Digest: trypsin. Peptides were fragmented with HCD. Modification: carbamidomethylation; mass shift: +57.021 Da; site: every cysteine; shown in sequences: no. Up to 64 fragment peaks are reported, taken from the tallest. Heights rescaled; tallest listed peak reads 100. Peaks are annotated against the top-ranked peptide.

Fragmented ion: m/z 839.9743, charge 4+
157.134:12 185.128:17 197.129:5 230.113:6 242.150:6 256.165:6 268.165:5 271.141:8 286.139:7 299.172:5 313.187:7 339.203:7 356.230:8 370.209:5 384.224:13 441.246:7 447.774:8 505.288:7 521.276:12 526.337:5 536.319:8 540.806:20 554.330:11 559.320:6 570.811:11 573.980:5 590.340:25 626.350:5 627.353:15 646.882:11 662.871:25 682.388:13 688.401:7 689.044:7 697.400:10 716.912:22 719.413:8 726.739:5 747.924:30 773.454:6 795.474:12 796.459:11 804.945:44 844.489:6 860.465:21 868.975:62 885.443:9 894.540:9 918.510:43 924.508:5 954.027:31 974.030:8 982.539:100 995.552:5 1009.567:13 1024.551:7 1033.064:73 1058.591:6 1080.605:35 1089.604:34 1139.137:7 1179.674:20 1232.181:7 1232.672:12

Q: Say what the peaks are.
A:
  885.443 y8
  521.276 y9 2+ +R
  570.811 y10 2+ +V
  627.353 y11 2+ +L
  662.871 y12 2+ +A
  719.413 y13 2+ +L
  747.924 y14 2+ +G
  804.945 y15 2+ +N
  868.975 y16 2+ +Q
  918.510 y17 2+ +V
  954.027 y18 2+ +A
  982.539 y19 2+ +G
  1033.064 y20 2+ +T
  689.044 y20 3+
  1089.604 y21 2+ +L
  726.739 y21 3+
  1139.137 y22 2+ +V
  1232.181 y24 2+ +DA
  185.128 b2 +LA
  256.165 b3 +A
  313.187 b4 +G
  384.224 b5 +A
  441.246 b6 +G
  554.330 b7 +L
  682.388 b8 +Q
  795.474 b9 +L
  894.540 b10 +V
  1009.567 b11 +D
  1080.605 b12 +A
  1179.674 b13 +V
  860.465 y16-NH3 2+
  974.030 y19-NH3 2+
  1024.551 y20-NH3 2+
  536.319 b7-H2O
  157.134 a2
  356.230 a5
  526.337 a7
  230.113 int TGA
  242.150 int LQ
  271.141 int AAGA
  286.139 int VDA
  299.172 int GLQ
  370.209 int AGLQ
  1232.672 y24 2+ isotope

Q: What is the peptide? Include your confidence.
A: LAAGAGLQLVDAVLTGAVQNGLALVRPPGHHGQR, probability 99%

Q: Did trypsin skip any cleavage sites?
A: Zero missed sites.

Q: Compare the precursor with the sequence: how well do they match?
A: Theoretical m/z 839.9720; mass error +2.7 ppm.

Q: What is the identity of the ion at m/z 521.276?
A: m/z 521.276 is labelled y9 2+, which refers to the last 9 residues (RPPGHHGQR), charge 2+.

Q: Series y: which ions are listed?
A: y8, y9, y10, y11, y12, y13, y14, y15, y16, y17, y18, y19, y20, y21, y22 and y24.